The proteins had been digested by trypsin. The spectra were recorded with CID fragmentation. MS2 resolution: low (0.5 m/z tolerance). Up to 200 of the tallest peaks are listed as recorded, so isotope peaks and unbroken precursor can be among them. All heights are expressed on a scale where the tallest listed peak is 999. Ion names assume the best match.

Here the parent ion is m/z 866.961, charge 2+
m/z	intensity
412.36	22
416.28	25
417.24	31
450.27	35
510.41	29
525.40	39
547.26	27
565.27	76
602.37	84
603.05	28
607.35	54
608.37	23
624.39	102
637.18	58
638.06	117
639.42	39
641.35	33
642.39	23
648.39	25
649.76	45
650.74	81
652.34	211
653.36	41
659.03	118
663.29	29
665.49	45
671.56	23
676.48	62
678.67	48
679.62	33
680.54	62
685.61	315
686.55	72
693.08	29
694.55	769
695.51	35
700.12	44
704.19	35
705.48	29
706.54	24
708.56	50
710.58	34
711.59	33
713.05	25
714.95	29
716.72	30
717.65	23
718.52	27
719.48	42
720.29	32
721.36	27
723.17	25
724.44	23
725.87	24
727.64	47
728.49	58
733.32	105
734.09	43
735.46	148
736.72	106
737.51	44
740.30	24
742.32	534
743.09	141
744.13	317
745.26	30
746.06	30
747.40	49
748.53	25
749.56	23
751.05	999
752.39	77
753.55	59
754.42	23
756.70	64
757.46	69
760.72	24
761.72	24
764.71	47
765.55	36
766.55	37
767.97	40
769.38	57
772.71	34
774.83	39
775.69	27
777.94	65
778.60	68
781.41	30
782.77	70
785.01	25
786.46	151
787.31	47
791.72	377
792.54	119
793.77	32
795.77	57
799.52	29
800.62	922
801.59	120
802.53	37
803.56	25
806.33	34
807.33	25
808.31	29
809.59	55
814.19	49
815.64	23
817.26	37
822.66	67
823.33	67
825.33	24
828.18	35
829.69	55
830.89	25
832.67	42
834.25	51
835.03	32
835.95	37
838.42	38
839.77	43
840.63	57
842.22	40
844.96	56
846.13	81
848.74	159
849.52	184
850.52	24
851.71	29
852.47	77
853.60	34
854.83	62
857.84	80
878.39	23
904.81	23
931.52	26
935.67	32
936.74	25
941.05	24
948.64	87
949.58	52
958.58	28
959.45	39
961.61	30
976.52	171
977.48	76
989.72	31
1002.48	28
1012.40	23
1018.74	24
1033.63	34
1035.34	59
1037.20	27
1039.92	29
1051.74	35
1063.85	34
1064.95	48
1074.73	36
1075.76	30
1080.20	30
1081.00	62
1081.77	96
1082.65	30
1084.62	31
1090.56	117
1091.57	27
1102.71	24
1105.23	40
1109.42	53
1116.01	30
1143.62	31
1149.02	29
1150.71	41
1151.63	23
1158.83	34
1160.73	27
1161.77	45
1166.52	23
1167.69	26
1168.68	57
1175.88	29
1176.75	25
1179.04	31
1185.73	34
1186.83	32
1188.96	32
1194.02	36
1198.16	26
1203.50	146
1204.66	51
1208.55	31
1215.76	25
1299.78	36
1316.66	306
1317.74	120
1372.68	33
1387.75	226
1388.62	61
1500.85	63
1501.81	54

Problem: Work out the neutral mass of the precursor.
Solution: The expression (m/z − 1.00728) × 2 evaluates to 1731.907 Da.

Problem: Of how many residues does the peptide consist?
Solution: It contains 16 residues.

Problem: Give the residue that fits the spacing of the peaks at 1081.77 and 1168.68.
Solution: For a gap of 86.91, the match is serine (S), with residue mass 87.03.

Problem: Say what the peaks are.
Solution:
  417.24 y4
  757.46 y7
  1081.77 y10
  1168.68 y11
  450.27 b4
  565.27 b5
  652.34 b6
  976.52 b9
  1090.56 b10
  1203.50 b11
  602.37 b11++
  1316.66 b12
  659.03 b12++
  1387.75 b13
  694.55 b13++
  1500.85 b14
  751.05 b14++
  800.62 b15++
  1150.71 y11-H2O
  547.26 b5-H2O
  959.45 b9-NH3
  624.39 a6
  857.84 parent-H2O++
  653.36 b6 isotope
  977.48 b9 isotope
  1082.65 y10 isotope
  1091.57 b10 isotope
  1204.66 b11 isotope
  1317.74 b12 isotope
  1388.62 b13 isotope
  1501.81 b14 isotope

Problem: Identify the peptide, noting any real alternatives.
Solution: TGYKDSPNLNLIALVD
Conf.: high

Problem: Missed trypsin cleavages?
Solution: Uncut after K4; total 1.

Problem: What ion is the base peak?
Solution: The peak at m/z 751.05 is b14++: the first 14 residues (TGYKDSPNLNLIAL), charge 2+.

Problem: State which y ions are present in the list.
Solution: y4, y7, y10 and y11.

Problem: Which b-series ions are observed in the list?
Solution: b4, b5, b6, b9, b10, b11, b12, b13, b14 and b15.